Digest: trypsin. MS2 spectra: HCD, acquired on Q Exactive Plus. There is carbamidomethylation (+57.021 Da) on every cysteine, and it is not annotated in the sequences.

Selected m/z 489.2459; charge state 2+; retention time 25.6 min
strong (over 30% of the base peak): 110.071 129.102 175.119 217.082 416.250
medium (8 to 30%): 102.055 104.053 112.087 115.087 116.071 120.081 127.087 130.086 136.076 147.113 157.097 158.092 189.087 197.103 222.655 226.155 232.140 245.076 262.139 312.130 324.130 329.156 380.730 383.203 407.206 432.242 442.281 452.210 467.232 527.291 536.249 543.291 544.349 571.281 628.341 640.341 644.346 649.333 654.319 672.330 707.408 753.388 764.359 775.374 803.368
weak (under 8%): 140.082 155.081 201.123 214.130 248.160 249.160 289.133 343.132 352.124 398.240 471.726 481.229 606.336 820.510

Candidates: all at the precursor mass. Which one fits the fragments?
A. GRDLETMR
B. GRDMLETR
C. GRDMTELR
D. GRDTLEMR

GRDLETMR, listed as A.

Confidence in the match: secure, 99%
Peaks accounted for: 175.119 -> y1 +R | 407.206 -> y3 +TM | 536.249 -> y4 +E | 649.333 -> y5 +L | 764.359 -> y6 +D | 214.130 -> b2 +GR | 329.156 -> b3 +D | 571.281 -> b5 +LE | 672.330 -> b6 +T | 803.368 -> b7 +M | 158.092 -> y1-NH3 | 289.133 -> y2-NH3 | 197.103 -> b2-NH3 | 312.130 -> b3-NH3 | 654.319 -> b6-H2O | 543.291 -> a5 | 775.374 -> a7 | 102.055 -> Imm-E | 104.053 -> Imm-M | 112.087 -> Imm-R-NH3